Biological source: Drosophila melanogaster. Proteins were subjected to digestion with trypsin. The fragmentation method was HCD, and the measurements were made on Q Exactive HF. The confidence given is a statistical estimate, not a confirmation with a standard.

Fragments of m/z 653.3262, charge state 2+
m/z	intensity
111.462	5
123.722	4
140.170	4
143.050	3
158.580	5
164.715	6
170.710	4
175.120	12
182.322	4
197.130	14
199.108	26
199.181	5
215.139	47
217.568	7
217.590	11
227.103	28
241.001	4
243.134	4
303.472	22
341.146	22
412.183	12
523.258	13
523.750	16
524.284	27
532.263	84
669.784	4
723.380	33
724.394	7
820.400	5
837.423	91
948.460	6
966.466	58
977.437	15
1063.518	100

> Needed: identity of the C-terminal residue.
The residue is arginine (R).

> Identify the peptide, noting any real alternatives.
{"ELPENAQSYVR": "99%"}

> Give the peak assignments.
[(175.120, "y1"), (524.284, "y4"), (723.380, "y6"), (837.423, "y7"), (966.466, "y8"), (1063.518, "y9"), (532.263, "y9++"), (243.134, "b2"), (820.400, "y7-NH3"), (948.460, "y8-H2O"), (523.258, "y9-H2O++"), (523.750, "y9-NH3++"), (215.139, "a2"), (199.108, "internal PE-CO"), (227.103, "internal PE"), (341.146, "internal PEN"), (412.183, "internal PENA")]